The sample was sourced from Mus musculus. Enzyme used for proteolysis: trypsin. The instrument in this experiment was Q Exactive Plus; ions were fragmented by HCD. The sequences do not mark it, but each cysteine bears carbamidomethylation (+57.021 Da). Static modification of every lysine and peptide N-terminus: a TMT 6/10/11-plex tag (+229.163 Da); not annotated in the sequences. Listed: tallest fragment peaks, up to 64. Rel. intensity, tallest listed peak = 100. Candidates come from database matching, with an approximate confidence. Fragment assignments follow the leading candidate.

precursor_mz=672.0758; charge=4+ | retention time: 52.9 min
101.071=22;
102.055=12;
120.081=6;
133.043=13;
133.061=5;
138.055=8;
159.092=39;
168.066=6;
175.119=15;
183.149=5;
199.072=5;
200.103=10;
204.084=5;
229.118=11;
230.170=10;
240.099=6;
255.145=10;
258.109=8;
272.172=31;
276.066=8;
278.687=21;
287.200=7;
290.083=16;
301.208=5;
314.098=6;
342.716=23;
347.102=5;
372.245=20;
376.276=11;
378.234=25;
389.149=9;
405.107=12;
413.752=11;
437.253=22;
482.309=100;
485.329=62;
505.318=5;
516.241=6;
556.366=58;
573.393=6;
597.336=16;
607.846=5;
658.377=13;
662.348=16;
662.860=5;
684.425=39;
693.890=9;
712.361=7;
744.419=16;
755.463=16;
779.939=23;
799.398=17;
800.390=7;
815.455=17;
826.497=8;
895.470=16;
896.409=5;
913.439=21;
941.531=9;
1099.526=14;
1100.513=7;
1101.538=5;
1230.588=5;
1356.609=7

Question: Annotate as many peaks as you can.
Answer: 482.309 (y4) | 485.329 (b3) | 556.366 (b4) | 684.425 (b5) | 159.092 (Imm-W) | 272.172 (y2) | 101.071 (Imm-Q) | 913.439 (y8) | 372.245 (b2) | 799.398 (y7) | 755.463 (b6) | 290.083 (internal CE) | 597.336 (y5) | 175.119 (y1) | 1099.526 (y9) | 133.043 (Imm-C(cam)) | 405.107 (internal DCE) | 102.055 (Imm-E) | 229.118 (internal EV) | 200.103 (internal AQ) | 230.170 (whole tag) | 255.145 (y2-NH3) | 941.531 (b8) | 389.149 (internal CEV) | 826.497 (b7) | 276.066 (internal DC) | 258.109 (internal EQ) | 712.361 (y6) | 1356.609 (y11) | 240.099 (internal EQ-H2O) | 301.208 (b1) | 896.409 (y8-NH3) | 347.102 (internal ADC) | 1230.588 (b10)

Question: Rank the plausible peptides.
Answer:
* AALAQAADCEVEQWNSDDPIPR (confidence 0.99)

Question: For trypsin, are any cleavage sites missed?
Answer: Count: 0.

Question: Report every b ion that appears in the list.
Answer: b1, b2, b3, b4, b5, b6, b7, b8 and b10.